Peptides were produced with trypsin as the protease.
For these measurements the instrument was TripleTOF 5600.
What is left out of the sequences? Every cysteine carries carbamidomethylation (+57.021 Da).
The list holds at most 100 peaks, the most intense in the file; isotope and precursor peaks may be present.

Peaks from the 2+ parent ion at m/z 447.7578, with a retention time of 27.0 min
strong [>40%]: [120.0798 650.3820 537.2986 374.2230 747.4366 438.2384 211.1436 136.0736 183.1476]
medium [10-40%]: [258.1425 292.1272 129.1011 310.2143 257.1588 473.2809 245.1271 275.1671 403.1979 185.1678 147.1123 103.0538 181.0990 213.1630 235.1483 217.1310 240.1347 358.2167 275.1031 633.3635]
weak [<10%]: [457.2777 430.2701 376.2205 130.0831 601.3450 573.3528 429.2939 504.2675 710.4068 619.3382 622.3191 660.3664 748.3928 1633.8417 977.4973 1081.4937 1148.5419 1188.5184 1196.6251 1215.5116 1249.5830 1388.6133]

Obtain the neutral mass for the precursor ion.
Result 893.501 Da; calc: (m/z − 1.00728) × 2.

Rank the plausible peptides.
FPLVYQK 99%

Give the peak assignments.
y1 = 147.1123 | y2 = 275.1671 | y3 = 438.2384 | y4 = 537.2986 | y5 = 650.3820 | y6 = 747.4366 | y6 2+ = 374.2230 | b2 = 245.1271 | b3 = 358.2167 | b4 = 457.2777 | b6 = 748.3928 | y1-H2O = 129.1011 | y1-NH3 = 130.0831 | y2-H2O = 257.1588 | y2-NH3 = 258.1425 | y5-NH3 = 633.3635 | a2 = 217.1310 | int PL-CO = 183.1476 | int PL = 211.1436 | int YQ = 292.1272 | int LVY = 376.2205 | F immonium = 120.0798 | Y immonium = 136.0736

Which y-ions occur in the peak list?
y1, y2, y3, y4, y5 and y6.